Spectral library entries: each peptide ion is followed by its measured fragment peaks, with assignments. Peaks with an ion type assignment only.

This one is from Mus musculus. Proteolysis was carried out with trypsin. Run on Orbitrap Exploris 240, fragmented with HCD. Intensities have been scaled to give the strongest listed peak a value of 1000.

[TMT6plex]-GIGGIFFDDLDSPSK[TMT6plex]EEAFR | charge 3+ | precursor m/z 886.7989
120.081   538 "immonium F"
175.119   291 "y(1)"
230.170   468 "tag ion"
287.191   165 "b(1)"
372.281   159 "a(2)"
378.129   70 "int(FDD)"
393.224   163 "y(3)"
400.276   143 "b(2)"
457.298   69 "b(3)"
514.318   221 "b(4)"
522.267   114 "y(4)"
596.829   143 "y(8)++"
599.407   232 "a(5)"
627.402   475 "b(5)"
631.338   55 "y(9)-H2O++"
640.345   1000 "y(9)++"
651.310   50 "y(5)"
697.858   59 "y(10)++"
746.475   62 "a(6)"
754.401   295 "y(11)++"
774.471   318 "b(6)"
811.914   191 "y(12)++"
881.129   73 "precursor-NH3+++"
921.540   70 "b(7)"
1016.495   61 "y(15)++"
1036.567   222 "b(8)"
1130.058   61 "y(18)++"
1151.593   387 "b(9)"
1192.653   139 "y(8)"
1279.684   190 "y(9)"
1379.704   321 "b(11)"
1394.711   80 "y(10)"
1507.792   48 "y(11)"
1622.825   47 "y(12)"
Estimated confidence: high, 99%